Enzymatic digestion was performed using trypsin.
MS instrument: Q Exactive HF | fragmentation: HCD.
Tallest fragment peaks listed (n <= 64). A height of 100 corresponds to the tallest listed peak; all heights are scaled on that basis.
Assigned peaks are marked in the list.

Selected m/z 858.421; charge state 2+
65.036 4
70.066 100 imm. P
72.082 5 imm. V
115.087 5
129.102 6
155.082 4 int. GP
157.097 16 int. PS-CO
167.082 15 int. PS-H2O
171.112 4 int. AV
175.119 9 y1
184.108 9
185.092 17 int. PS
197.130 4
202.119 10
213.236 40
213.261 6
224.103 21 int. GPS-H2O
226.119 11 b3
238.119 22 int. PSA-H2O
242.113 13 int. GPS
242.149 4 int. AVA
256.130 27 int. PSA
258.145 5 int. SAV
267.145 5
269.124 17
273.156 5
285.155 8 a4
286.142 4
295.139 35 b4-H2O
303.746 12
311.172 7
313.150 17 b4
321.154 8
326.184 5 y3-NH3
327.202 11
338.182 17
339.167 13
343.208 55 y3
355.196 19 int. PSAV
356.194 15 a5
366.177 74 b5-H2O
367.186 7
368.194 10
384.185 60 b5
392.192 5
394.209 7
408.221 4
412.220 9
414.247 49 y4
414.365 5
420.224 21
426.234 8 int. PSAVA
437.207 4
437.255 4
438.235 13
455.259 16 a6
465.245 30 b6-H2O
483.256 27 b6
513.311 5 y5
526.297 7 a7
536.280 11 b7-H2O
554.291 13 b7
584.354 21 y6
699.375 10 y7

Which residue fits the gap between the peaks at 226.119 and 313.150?
The residue mass of serine (S) is 87.032, which matches the gap of 87.031.

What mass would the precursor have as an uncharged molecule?
It is 1714.827 Da, since (m/z − 1.00728) × 2 gives that value.

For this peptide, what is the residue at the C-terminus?
Residue: arginine (R).

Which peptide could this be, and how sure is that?
AGPSAVAFSNDDAVAPAR, 0.99

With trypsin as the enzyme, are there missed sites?
Zero.

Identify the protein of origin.
Large ribosomal subunit protein uL10 (rplJ, A0A3F3HHF4), residues 78 to 95.

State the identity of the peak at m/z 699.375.
The annotation at m/z 699.375 is y7, which stands for the last 7 residues (DAVAPAR), charge 1+.